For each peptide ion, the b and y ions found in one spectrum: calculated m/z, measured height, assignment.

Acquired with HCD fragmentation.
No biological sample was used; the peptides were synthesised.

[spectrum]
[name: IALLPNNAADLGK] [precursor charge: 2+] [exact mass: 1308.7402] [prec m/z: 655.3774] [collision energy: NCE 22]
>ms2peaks
147.113 ... 1 y1
185.128 ... 13 b2
204.134 ... 2 y2
298.213 ... 61 b3
317.218 ... 1 y3
411.297 ... 29 b4
432.245 ... 1 y4
450.233 ... 14 y9(2+)
503.282 ... 1 y5
506.775 ... 10 y10(2+)
563.317 ... 7 y11(2+)
574.320 ... 1 y6
598.835 ... 3 y12(2+)
688.362 ... 2 y7
802.405 ... 1 y8
899.458 ... 100 y9
993.536 ... 1 b10
1012.542 ... 10 y10
1106.620 ... 1 b11
1125.626 ... 7 y11
1196.663 ... 1 y12

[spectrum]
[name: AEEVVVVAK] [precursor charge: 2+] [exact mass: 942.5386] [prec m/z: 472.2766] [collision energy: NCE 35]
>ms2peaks
147.113 ... 21 y1
201.087 ... 100 b2
218.150 ... 50 y2
258.181 ... 2 y5(2+)
307.715 ... 1 y6(2+)
317.218 ... 60 y3
330.130 ... 24 b3
416.287 ... 50 y4
429.198 ... 7 b4
515.355 ... 45 y5
528.266 ... 2 b5
614.424 ... 34 y6
627.335 ... 2 b6
743.466 ... 55 y7
872.509 ... 5 y8

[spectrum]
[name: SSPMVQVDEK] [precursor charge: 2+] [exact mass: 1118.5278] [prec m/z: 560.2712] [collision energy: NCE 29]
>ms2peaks
147.113 ... 8 y1
175.071 ... 7 b2
276.155 ... 13 y2
391.182 ... 4 y3
403.165 ... 1 b4
424.713 ... 1 y7(2+)
473.239 ... 100 y8(2+)
490.251 ... 6 y4
516.755 ... 2 y9(2+)
618.309 ... 9 y5
717.378 ... 26 y6
848.418 ... 16 y7
945.471 ... 20 y8

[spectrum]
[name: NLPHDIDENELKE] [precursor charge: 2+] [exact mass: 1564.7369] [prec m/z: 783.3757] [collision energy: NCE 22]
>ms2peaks
148.060 ... 1 y1
228.134 ... 6 b2
276.155 ... 7 y2
325.187 ... 1 b3
389.239 ... 3 y3
462.246 ... 1 b4
577.273 ... 1 b5
589.260 ... 3 b10(2+)
621.286 ... 2 y10(2+)
645.802 ... 2 b11(2+)
669.812 ... 100 y11(2+)
690.357 ... 2 b6
709.849 ... 4 b12(2+)
726.354 ... 3 y12(2+)
761.368 ... 4 y6
805.384 ... 3 b7
876.395 ... 2 y7
934.427 ... 1 b8
989.479 ... 2 y8
1104.505 ... 3 y9
1177.512 ... 4 b10
1241.564 ... 2 y10
1290.596 ... 10 b11
1338.617 ... 9 y11

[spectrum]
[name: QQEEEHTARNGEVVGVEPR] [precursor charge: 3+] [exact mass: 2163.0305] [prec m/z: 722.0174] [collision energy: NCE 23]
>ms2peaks
257.124 ... 11 b2
272.172 ... 100 y2
557.304 ... 26 y5
612.274 ... 8 b10(2+)
656.373 ... 27 y6
692.371 ... 28 y13(2+)
705.306 ... 36 b12(2+)
754.840 ... 44 b13(2+)
760.900 ... 12 y14(2+)
804.374 ... 28 b14(2+)
825.421 ... 31 y15(2+)
946.940 ... 63 b17(2+)
954.464 ... 74 y17(2+)